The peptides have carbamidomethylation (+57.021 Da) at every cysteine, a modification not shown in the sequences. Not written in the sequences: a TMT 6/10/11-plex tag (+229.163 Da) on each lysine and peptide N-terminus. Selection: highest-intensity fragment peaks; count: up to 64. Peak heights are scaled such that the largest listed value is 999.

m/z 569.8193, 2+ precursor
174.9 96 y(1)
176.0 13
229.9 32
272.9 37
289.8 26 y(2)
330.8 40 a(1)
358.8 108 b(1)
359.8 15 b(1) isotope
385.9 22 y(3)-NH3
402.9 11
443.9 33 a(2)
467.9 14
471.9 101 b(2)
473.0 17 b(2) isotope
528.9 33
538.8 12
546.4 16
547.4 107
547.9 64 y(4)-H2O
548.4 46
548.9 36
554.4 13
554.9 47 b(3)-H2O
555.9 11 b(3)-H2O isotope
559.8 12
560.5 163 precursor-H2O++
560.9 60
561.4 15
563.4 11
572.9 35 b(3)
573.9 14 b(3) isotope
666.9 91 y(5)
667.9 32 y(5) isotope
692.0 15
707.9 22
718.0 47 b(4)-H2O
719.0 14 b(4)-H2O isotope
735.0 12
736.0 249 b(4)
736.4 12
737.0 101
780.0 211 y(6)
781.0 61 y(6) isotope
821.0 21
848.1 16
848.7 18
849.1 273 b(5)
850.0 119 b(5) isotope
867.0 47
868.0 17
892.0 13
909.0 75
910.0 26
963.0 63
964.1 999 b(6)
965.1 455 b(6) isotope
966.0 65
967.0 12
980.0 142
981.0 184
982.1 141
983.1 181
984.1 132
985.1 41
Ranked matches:
1. EITYIN[+0.9840]R (confidence 95%)
Matched intensity: 65%
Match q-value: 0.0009
Organism: Homo sapiens
Measured neutral mass: 1137.624 Da

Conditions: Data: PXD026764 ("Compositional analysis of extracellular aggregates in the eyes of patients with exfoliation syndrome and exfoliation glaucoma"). Sampled organism(s): Homo sapiens. Lens capsule and aqueous humor from cataract surgery patients with exfoliation syndrome or exfoliation glaucoma were compared with cataract controls using TMT proteomics. The aim was to define the composition of exfoliation material and find biomarkers. Experimental condition: material: lens capsule; fraction: 17% acetonitrile elution step. Proteins were subjected to digestion with trypsin. MS2 spectra: CID, acquired on Orbitrap Fusion. Expect fragment mass errors of up to 0.5 m/z.